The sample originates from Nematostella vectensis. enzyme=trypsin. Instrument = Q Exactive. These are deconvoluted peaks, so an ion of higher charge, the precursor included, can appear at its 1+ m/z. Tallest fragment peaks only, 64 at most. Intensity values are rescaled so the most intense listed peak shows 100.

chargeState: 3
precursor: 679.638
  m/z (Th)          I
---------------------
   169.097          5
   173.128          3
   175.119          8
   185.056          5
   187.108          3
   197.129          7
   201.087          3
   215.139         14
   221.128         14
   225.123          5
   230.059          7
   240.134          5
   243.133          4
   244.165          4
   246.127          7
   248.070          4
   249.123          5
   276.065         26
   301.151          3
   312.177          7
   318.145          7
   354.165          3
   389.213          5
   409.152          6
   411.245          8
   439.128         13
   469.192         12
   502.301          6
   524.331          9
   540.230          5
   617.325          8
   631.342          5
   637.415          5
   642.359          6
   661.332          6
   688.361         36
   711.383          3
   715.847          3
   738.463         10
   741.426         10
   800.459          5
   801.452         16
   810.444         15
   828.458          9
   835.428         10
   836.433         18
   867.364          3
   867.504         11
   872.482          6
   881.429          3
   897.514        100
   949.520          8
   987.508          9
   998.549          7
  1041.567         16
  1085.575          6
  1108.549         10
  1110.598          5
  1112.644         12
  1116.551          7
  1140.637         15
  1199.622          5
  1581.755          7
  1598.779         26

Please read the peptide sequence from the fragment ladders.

In neutral form, the 3+ precursor at m/z 679.638 has a mass of 2035.892 Da.

With water plus a proton (19.018) as the starting point, the y ladder from the C-terminus reads:
y1 175.119: +156.101 = R
y2 312.177: +137.058 = H
y3 411.245: +99.068 = V
y4 524.331: +113.086 = L/I
y5 637.415: +113.084 = L/I
y6 738.463: +101.048 = T
y7 867.504: +129.041 = E
y8 998.549: +131.045 = M
y9 1085.575: +87.026 = S
y10 1199.622: +114.047 = N
y ion 1598.779: +399.157 = unidentified residues
Spacing between the final y ion and MH+: 438.12 = unidentified residues

Stepping through the b ions from the N-terminus, beginning from a proton (1.007):
b2 276.065: +275.058 = a mass that would fit C(+57.02) + D
b3 439.128: +163.063 = Y

Together the steps give <gap 275.058>Y<gap 399.157>NSMETLLVHR, with each open stretch written as its mass. Any L could be I.

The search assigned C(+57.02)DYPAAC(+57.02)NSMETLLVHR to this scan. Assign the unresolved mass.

C(+57.02)D weighs 275.058, for the gap of 275.058.
PAAC(+57.02) weighs 399.158, for the gap of 399.157.
Peptide mass: 2035.891 Da (calculated).

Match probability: 99%
Fragment matches: y1 (175.119), internal PAA (240.134), a2 (248.070), b2 (276.065), y2 (312.177), y3 (411.245), b3 (439.128), y4 (524.331), y5 (637.415), y12++ (715.847), y6 (738.463), y7 (867.504), y15++ (881.429), y8 (998.549), y9 (1085.575), y10 (1199.622), y14-NH3 (1581.755), y14 (1598.779)